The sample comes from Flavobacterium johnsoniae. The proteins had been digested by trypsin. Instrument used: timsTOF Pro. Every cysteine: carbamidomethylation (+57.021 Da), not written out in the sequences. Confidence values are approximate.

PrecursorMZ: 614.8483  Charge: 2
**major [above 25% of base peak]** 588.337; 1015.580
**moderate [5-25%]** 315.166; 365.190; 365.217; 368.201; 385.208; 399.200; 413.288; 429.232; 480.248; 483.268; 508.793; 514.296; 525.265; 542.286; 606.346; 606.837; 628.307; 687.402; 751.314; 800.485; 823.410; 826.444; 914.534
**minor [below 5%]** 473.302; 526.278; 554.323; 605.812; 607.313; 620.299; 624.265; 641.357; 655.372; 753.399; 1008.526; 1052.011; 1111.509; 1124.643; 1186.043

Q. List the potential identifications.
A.
1. NVTNLVDLVNK (prob. 0.99)

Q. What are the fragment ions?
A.
315.166  b3
473.302  y4
514.296  a5
525.265  b5-NH3
542.286  b5
588.337  y5
606.346  precursor-NH3++
641.357  b6
687.402  y6
800.485  y7
914.534  y8
1015.580  y9

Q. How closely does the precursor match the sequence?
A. Error -0.2 ppm vs. calculated m/z 614.8484.

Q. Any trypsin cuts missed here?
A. Count: 0.